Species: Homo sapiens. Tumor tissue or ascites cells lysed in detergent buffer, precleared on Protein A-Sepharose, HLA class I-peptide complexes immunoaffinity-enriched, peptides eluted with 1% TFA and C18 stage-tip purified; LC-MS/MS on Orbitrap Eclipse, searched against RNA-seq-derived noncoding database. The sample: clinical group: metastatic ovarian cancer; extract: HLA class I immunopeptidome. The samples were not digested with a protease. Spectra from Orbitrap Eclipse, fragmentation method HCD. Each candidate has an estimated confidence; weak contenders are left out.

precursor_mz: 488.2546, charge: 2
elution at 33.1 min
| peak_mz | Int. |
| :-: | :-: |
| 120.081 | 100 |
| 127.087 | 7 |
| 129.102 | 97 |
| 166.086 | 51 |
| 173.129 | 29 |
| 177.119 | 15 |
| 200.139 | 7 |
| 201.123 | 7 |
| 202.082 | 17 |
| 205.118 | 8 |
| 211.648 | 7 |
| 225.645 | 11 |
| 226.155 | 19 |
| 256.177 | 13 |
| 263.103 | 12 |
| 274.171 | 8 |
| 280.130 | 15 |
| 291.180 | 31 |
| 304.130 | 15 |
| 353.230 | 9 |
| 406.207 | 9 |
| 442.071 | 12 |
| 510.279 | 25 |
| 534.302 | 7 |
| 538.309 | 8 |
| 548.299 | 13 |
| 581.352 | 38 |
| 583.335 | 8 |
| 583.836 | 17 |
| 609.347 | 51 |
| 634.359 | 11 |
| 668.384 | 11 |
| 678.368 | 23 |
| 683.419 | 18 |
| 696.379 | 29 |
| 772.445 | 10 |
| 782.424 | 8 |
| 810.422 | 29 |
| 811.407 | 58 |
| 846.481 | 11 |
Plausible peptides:
1. APRGAGVSNF	90%
Modified residues: none; Bond coverage: 4 of 9; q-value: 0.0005; Protein's organism: Homo sapiens; Neutral mass: 974.495 Da; Order taken from the database: A1-G6
Peak identities: 120.08 [Imm-F] | 166.09 [y1] | 263.10 [y2-NH3] | 280.13 [y2] | 510.28 [b6] | 538.31 [int. PRGAGV] | 581.35 [a7] | 609.35 [b7] | 668.38 [a8] | 678.37 [b8-H2O] | 696.38 [b8] | 782.42 [a9] | 810.42 [b9]